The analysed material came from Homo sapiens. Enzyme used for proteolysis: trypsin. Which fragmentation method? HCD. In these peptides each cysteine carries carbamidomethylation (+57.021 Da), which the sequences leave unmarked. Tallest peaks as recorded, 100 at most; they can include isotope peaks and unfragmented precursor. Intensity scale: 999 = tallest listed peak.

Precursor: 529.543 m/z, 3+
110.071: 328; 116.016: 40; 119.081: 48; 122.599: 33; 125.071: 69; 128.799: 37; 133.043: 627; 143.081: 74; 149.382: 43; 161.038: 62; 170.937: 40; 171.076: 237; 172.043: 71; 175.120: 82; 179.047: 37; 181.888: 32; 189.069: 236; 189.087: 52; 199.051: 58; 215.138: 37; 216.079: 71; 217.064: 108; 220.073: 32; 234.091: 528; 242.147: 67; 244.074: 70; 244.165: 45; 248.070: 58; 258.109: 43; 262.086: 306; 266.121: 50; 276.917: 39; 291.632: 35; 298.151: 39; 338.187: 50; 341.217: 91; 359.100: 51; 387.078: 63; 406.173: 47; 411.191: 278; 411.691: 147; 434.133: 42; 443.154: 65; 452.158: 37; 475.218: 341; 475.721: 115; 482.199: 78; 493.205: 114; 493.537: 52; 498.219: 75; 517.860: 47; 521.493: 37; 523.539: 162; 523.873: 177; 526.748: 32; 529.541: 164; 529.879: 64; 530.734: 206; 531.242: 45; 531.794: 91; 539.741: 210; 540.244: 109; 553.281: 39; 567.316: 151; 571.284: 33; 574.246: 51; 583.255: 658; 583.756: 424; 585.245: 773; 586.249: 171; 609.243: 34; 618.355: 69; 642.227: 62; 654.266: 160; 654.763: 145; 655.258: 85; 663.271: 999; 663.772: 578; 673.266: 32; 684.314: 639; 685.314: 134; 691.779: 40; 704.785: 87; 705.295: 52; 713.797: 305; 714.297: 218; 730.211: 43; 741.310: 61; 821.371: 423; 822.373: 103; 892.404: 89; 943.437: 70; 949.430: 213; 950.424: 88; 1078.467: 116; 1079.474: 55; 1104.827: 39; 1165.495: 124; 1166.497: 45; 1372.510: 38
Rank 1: CTCSEGAHVSCYR
Assignment confidence: 0.99
Also possible: none
Chemical formula: C61H95N21O23S3; Matched intensity: 75%; Bonds covered: 12 of 12; Taxon: Homo sapiens; Neutral mass: 1585.607 Da
Annotated peaks: [(175.120, "y1"), (338.187, "y2"), (498.219, "y3"), (585.245, "y4"), (684.314, "y5"), (821.371, "y6"), (411.191, "y6^2"), (892.404, "y7"), (949.430, "y8"), (475.218, "y8^2"), (1078.467, "y9"), (539.741, "y9^2"), (1165.495, "y10"), (583.255, "y10^2"), (663.271, "y11^2"), (713.797, "y12^2"), (262.086, "b2"), (452.158, "b8^2"), (574.246, "y10-H2O^2"), (654.266, "y11-H2O^2"), (704.785, "y12-H2O^2"), (244.074, "b2-H2O"), (443.154, "b8-H2O^2"), (133.043, "a1"), (234.091, "a2"), (523.539, "precursor-H2O^3"), (523.873, "precursor-NH3^3"), (529.541, "precursor^3"), (220.073, "internal CS-CO"), (248.070, "internal CS"), (258.109, "internal EGA"), (434.133, "internal CSEG"), (110.071, "immonium H"), (411.691, "y6^2+i"), (475.721, "y8^2+i"), (529.879, "precursor^3+i"), (540.244, "y9^2+i"), (583.756, "y10^2+i"), (586.249, "y4+i"), (654.763, "y11-H2O^2+i"), (663.772, "y11^2+i"), (685.314, "y5+i"), (714.297, "y12^2+i"), (822.373, "y6+i"), (1079.474, "y9+i"), (1166.497, "y10+i")]